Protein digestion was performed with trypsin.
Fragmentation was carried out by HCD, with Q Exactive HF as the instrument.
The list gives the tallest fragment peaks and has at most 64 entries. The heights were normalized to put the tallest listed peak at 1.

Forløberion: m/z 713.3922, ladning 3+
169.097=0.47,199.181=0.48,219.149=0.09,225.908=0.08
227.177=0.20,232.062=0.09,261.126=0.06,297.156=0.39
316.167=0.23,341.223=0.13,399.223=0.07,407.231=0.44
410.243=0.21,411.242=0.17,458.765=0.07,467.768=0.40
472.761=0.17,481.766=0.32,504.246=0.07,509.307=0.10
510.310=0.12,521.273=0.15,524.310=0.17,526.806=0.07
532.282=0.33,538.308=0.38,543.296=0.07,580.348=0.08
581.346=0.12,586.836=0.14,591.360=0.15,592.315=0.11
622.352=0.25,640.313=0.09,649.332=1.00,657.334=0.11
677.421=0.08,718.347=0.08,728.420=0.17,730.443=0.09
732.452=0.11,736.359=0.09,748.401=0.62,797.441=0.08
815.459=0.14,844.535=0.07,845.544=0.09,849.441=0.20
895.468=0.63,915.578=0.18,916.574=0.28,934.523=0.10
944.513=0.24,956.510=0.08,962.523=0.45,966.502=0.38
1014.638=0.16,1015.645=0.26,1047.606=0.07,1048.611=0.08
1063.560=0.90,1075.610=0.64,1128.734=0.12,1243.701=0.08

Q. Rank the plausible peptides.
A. IINIHHSFLPAFVGANPYK
How sure: secure, 99%

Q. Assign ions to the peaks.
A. int(PA) (169.097); a2 (199.181); b2 (227.177); int(PY) (261.126); int(PAF) (316.167); b3 (341.223); b7-H2O^2 (399.223); y3 (407.231); b8-H2O^2 (472.761); b8^2 (481.766); y4-NH3 (504.246); y4 (521.273); y10^2 (532.282); b9^2 (538.308); int(PAFVGA) (543.296); b10^2 (586.836); b5 (591.360); y5 (592.315); b11^2 (622.352); y6 (649.332); b6 (728.420); y7 (748.401); b7-H2O (797.441); b7 (815.459); y8 (895.468); a8 (934.523); b8-H2O (944.513); y17^2 (956.510); b8 (962.523); y9 (966.502); y10 (1063.560); b9 (1075.610); b11 (1243.701)

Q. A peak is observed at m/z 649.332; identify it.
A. At m/z 649.332 the ion is y6, which denotes the last 6 residues (GANPYK), charge 1+.

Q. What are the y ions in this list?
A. y3, y4, y5, y6, y7, y8, y9, y10 and y17.

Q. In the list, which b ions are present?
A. b2, b3, b5, b6, b7, b8, b9, b10 and b11.